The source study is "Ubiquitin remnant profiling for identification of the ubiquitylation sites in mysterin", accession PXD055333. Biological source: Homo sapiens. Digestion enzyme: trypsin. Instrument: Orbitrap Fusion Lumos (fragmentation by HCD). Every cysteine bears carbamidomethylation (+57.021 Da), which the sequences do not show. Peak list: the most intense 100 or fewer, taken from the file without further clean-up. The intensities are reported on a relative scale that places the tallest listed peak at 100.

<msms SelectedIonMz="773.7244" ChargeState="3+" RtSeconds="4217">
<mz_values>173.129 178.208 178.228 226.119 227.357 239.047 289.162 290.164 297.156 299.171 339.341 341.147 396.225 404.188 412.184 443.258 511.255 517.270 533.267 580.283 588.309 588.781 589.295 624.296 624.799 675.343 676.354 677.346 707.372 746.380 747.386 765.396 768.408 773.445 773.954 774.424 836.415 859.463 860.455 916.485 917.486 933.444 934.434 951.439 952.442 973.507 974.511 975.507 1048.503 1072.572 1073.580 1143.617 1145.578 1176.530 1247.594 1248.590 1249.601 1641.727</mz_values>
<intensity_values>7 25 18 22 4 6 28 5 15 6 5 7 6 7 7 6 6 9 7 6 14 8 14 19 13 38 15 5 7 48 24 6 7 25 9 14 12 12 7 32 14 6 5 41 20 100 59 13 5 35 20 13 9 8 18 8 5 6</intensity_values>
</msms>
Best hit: K(+114.04)TVTYEDPQAVGGLASALDNR
ID confidence: firm
Elemental formula: C98H159N29O36
Precursor error: +0.5 ppm
Bonds covered: 16 of 20
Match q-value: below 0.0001
Protein's organism: Homo sapiens
What each peak is: 973.507 (y10), 974.511 (y10 isotope), 746.380 (y7), 951.439 (b7), 675.343 (y6), 1072.572 (y11), 916.485 (y9), 289.162 (y2), 747.386 (y7 isotope), 226.119 (int. PQ), 952.442 (b7 isotope), 1073.580 (y11 isotope), 624.296 (b10^2+), 1247.594 (b10), 297.156 (int. PQA), 588.309 (y5), 917.486 (y9 isotope), 1143.617 (y12), 975.507 (y10 2nd isotope), 624.799 (b10^2+ isotope), 836.415 (b6), 859.463 (y8), 517.270 (y4), 588.781 (b9^2+), 1248.590 (b10 isotope), 341.147 (int. DPQ), 707.372 (b5), 412.184 (int. DPQA), 404.188 (y3), 933.444 (b7-18), 299.171 (int. QAV), 443.258 (b3), 396.225 (int. PQAV), 1249.601 (b10 2nd isotope), 1048.503 (b8), 290.164 (y2 isotope)